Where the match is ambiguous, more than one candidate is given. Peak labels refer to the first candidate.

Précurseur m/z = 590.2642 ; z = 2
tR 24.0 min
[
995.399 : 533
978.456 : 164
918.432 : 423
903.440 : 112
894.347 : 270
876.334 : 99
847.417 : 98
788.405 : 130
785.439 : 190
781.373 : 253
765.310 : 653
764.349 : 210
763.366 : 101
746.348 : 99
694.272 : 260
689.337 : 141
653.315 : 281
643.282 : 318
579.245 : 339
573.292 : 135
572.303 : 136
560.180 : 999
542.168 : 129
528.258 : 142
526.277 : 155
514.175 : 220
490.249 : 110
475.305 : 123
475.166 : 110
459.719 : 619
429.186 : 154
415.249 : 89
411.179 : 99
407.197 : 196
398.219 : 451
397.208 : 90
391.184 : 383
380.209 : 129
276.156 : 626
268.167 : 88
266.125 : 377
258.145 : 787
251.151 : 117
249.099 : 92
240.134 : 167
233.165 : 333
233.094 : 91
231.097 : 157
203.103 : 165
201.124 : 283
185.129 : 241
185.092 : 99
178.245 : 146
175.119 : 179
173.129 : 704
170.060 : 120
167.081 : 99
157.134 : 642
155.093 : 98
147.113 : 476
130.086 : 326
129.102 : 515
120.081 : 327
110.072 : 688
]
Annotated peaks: {"y1 +K": 147.113, "y2 +E": 276.156, "y3 +M": 407.197, "y5 +GD": 579.245, "y6 +N[Deamidated]": 694.272, "y7 +A": 765.310, "y8 +E": 894.347, "y9 +T": 995.399, "b2 +AL": 185.129, "y1-H2O": 129.102, "y1-NH3": 130.086, "y2-H2O": 258.145, "y8-H2O": 876.334, "b3-H2O": 268.167, "b4-H2O": 397.208, "a2": 157.134}
Proposed sequence: ALTEAN[Deamidated]GDMEK
Est. probability: 0.99
Molecular formula: C47H78N12O21S | Calculated monoisotopic mass: 1178.5125 Da | Intensity explained: 36% | Cleavages seen: 8 of 10 | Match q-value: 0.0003 | Observed mass: 1178.514 Da | Residues the ladder does not order: A1-L2, G7-D8

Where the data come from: Organism(s): Moorella thermoacetica ATCC 39073. The protein sample was treated with trypsin for digestion. Recorded with HCD fragmentation (instrument: Orbitrap Fusion Lumos).